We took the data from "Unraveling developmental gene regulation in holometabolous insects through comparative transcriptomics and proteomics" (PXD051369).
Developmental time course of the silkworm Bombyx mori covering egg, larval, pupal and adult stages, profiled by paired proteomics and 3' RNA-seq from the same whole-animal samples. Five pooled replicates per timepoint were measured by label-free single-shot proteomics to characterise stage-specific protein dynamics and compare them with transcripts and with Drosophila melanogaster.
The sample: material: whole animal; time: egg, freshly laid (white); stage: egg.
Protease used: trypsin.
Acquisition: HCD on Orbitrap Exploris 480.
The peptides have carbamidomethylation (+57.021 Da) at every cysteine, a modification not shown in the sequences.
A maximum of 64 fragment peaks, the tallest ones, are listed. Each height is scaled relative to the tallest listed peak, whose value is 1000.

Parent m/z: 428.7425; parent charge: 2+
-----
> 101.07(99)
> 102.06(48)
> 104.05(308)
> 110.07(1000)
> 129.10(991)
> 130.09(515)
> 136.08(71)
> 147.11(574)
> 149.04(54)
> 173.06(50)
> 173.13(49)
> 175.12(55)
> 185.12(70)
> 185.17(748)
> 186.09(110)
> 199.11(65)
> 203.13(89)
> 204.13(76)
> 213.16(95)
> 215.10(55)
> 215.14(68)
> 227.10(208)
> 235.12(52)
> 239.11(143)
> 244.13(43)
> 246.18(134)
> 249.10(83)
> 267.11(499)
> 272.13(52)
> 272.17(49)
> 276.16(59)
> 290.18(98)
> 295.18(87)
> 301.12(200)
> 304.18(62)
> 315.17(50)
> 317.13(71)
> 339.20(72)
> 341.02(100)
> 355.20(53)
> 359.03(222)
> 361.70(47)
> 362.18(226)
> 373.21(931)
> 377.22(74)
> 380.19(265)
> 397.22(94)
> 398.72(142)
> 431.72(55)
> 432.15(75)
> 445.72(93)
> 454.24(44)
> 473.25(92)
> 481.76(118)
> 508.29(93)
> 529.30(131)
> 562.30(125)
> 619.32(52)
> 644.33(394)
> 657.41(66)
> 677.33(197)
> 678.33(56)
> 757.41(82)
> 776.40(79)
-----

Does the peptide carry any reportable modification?
Yes, this peptide has deamidation on N3.

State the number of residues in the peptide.
8 residues in total.

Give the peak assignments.
y1 +K 147.11, y2 +E 276.16, y3 +P 373.21, y5 +GV 529.30, y6 +N[Deamidated] 644.33, y7 +I 757.41, b2 +VI 213.16, y1-18 129.10, y1-17 130.09, y3-18 355.20, a2 185.17, internal N[Deamidated]GV 272.13, imm(E) 102.06

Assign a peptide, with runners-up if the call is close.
{"VIN[Deamidated]GVPEK": "99%"}